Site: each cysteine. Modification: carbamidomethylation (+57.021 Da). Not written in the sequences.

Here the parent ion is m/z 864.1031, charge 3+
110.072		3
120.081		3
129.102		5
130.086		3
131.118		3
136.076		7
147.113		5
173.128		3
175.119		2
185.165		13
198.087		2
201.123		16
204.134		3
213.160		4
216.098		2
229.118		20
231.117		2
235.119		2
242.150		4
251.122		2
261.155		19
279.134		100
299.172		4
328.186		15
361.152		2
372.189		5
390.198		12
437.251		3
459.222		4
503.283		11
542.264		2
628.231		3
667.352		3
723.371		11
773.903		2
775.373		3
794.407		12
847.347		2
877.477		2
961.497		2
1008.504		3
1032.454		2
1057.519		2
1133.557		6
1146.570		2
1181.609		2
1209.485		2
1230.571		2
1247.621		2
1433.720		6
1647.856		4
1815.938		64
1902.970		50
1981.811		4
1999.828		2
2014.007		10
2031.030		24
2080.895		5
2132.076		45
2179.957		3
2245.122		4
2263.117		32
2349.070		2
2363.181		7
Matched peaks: {"y1": 175.119, "IV-CO internal": 185.165, "QS-H2O internal": 198.087, "a2": 201.123, "IV internal": 213.160, "QS internal": 216.098, "b2": 229.118, "VM internal": 231.117, "b3": 328.186, "MTQ internal": 361.152, "b4": 459.222, "b5-H2O": 542.264, "y14^2": 773.903, "b7": 775.373, "y7": 877.477, "y10": 1146.570, "y22^2": 1181.609, "y11": 1247.621, "y13": 1433.720, "y15": 1647.856, "y17": 1815.938, "y18": 1902.970, "y19-NH3": 2014.007, "y19": 2031.030, "y20": 2132.076, "y21-H2O": 2245.122, "y21": 2263.117}
Potential peptides: {"DIVMTQSPATLSVTPGDRVSLSCR": "99%"}
Mods: only the fixed ones; Formula: C107H184N32O38S2; Mass error: -0.6 ppm; Matched intensity: 55%; Bond coverage: 13 of 23; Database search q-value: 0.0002; Order not fixed by the main ion series: D1-I2, P8-A9, S12-V13, P15-D17, R18-C23

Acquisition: The sample was obtained from Mus musculus. Sample details: material: testis; genotype: wild type; treatment: anti-DNALI1 immunoprecipitation; extract: anti-DNALI1 immunoprecipitate; method: Orbitrap Fusion HCD DDA. Digest: trypsin. These are deconvoluted peaks, so an ion of higher charge, the precursor included, can appear at its 1+ m/z.